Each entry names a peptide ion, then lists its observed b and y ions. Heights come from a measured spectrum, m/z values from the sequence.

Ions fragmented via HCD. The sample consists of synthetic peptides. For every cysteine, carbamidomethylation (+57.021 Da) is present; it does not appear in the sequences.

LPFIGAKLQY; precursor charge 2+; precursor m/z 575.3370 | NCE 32
182.081 154 y1+
211.144 440 b2+
310.140 77 y2+
358.213 602 b3+
364.229 16 b7++
423.224 49 y3+
471.297 101 b4+
484.800 18 b9++
518.795 724 y9++
528.318 21 b5+
551.319 154 y4+
599.355 92 b6+
622.356 104 y5+
679.377 999 y6+
727.450 116 b7+
792.461 796 y7+
840.534 50 b8+
939.530 564 y8+
968.593 30 b9+
1036.583 132 y9+

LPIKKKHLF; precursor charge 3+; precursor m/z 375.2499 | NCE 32
166.086 502 y1+
211.144 445 b2+
279.170 223 y2+
400.761 317 y6++
416.229 610 y3+
423.290 555 b7++
457.303 200 y7++
505.829 999 y8++
544.324 289 y4+
672.419 464 y5+
800.514 749 y6+
913.598 153 y7+

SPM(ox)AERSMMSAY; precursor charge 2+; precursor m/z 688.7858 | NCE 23
182.081 508 y1+
185.092 66 b2+
253.118 388 y2+
332.127 39 b3+
340.150 280 y3+
403.165 130 b4+
453.694 92 b8++
471.191 156 y4+
519.214 294 b9++
532.207 67 b5+
562.730 699 b10++
596.743 56 y10++
598.249 987 b11++
602.231 33 y5+
645.270 293 y11++
688.308 999 b6+
775.340 79 b7+
845.364 75 y7+
906.381 313 b8+
974.407 119 y8+
1037.421 614 b9+
1045.444 204 y9+
1124.453 326 b10+
1192.479 123 y10+
1195.490 307 b11+

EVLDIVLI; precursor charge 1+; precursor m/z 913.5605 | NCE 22
229.118 34 b2+
245.186 13 y2+
342.202 67 b3+
344.254 16 y3+
457.229 210 b4+
457.338 19 y4+
570.313 596 b5+
669.382 999 b6+
685.449 13 y6+
782.466 559 b7+